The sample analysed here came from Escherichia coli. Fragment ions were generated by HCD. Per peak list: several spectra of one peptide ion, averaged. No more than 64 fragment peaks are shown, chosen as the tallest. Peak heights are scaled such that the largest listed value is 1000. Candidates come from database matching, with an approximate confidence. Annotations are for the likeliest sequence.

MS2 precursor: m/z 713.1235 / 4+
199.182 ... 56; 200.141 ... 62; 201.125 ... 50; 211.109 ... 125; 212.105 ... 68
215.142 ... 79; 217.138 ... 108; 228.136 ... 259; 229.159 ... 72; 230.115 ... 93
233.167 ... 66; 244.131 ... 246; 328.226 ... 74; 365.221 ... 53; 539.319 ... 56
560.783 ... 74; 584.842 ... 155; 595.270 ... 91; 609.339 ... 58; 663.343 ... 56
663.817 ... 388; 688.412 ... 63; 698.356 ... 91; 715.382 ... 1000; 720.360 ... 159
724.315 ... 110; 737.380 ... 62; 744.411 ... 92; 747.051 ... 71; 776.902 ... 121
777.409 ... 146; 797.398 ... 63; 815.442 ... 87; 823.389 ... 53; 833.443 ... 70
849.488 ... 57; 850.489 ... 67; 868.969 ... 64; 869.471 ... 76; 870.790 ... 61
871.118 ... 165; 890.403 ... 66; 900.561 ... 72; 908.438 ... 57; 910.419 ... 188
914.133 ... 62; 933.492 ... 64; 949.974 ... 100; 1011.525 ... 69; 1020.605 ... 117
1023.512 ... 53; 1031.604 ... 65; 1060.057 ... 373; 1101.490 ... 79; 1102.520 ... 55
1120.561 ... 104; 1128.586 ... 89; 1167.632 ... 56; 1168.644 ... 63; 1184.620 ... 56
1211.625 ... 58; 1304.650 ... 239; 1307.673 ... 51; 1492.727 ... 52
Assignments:
228.136 b2
1304.650 y12
910.419 y8
211.109 b2-NH3
724.315 y6
1120.561 y10
595.270 y5
560.783 y10^2
200.141 a2
1184.620 b22-H2O^2
823.389 y7
1023.512 y9
Top candidate: VQQM(+15.99)IHPGVEALLLPSPISVEMSAMR
Confidence in the match: 60%
Not ruled out: VQQMIHP(+15.99)GVEALLLPSPISVEMSAMR (confidence 25%)
The fragments leave the site open.